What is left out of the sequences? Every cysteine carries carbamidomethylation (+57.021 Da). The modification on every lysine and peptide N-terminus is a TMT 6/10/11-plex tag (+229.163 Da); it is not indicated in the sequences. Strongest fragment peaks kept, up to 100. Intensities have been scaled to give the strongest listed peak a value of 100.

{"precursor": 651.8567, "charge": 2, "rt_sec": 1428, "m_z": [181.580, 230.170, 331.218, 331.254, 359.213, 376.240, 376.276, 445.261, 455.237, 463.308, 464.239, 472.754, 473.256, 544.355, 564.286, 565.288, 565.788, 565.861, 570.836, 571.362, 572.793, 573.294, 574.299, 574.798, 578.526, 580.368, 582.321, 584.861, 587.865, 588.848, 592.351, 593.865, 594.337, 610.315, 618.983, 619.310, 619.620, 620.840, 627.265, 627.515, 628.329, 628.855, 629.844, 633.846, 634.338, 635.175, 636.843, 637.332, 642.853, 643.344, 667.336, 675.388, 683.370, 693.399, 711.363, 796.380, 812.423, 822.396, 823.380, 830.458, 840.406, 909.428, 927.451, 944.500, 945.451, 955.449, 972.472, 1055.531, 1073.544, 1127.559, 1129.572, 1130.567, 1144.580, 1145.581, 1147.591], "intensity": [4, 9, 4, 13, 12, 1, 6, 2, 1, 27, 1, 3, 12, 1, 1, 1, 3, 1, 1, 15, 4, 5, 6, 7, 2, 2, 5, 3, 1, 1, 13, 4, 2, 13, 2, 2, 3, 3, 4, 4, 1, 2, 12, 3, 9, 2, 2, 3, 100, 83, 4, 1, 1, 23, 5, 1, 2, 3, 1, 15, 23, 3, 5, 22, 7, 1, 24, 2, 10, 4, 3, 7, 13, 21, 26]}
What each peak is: 376.28: y1 +K | 463.31: y2 +S | 592.35: y3 +E | 693.40: y4 +T | 830.46: y5 +H | 944.50: y6 +N | 472.75: y6(2+) | 359.21: b1 +E | 473.26: b2 +N | 610.32: b3 +H | 711.36: b4 +T | 840.41: b5 +E | 675.39: y4-H2O | 464.24: y6-NH3(2+) | 822.40: b5-H2O | 823.38: b5-NH3 | 909.43: b6-H2O | 331.22: a1 | 445.26: a2 | 582.32: a3 | 683.37: a4 | 642.85: precursor-H2O(2+) | 643.34: precursor-NH3(2+) | 230.17: whole tag
Call: ENHTESK (very high)
Formula: C49[13C]8H93N13[15N]2O19
Calculated monoisotopic mass: 1301.6981 Da
Precursor mass error: +0.6 ppm
Matched intensity: 60%
Measured neutral mass: 1301.699 Da

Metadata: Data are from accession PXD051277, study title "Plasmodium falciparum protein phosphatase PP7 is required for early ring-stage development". The sample was prepared from Plasmodium falciparum 3D7. Sample conditions: strain: 3D7 DiCre PP7-HA:loxP; material: schizonts (saponin-lysed parasite pellet); medium: RPMI 1640 with Albumax II in human erythrocytes; extract: SMOAC phosphopeptide enrichment, basic reversed-phase fractionation; tmt channels: vehicle (DMSO) vs rapamycin-induced PP7 disruption, 5 each; fraction: fraction 4. The proteins had been digested by trypsin. How were the spectra acquired? On Orbitrap Eclipse, using CID.